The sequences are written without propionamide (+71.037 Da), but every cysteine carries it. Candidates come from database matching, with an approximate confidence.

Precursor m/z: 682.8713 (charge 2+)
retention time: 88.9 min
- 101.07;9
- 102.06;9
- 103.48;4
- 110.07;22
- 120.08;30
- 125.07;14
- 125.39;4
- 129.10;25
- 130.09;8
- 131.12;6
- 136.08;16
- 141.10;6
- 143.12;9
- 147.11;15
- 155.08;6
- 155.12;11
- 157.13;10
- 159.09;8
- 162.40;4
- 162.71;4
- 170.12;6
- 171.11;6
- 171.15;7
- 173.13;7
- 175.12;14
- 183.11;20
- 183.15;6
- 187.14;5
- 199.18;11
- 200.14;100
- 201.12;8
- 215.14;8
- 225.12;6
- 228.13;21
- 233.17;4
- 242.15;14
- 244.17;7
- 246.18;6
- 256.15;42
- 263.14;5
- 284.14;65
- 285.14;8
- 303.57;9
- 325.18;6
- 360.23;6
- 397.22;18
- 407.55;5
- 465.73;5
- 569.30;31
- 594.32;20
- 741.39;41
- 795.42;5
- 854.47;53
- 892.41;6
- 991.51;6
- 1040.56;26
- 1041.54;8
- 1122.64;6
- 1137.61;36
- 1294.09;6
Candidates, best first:
1. NLPWLFSFNVK, 0.99
Molecular formula: C68H97N15O15
Calculated monoisotopic mass: 1363.7289 Da
Precursor mass error: -0.6 ppm
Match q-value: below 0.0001
Protein match: Protein 4.1 (EPB41L2, A0A3Q1LWK1)
Location: 273-283
Organism: Bos taurus
Residues whose order the peaks leave open: N1-L2, S7-F8
Matched peaks:
- imm(F), 120.08
- y1-H2O, 129.10
- y1-NH3, 130.09
- y1, 147.11
- imm(W), 159.09
- a2, 200.14
- b2, 228.13
- y2, 246.18
- int. PW-CO, 256.15
- int. PW, 284.14
- b3, 325.18
- y3, 360.23
- int. LPW, 397.22
- y9 2+, 569.30
- y5, 594.32
- y6, 741.39
- y7, 854.47
- y8, 1040.56
- y9, 1137.61

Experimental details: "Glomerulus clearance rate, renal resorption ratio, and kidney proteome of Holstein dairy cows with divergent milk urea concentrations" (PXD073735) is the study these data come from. The origin of the sample is Bos taurus. Experimental condition: strain: German Holstein; material: kidney cortex and medulla; medium: total mixed ration, 15% crude protein. Digested with trypsin. The experiment used Q Exactive HF as its mass spectrometer.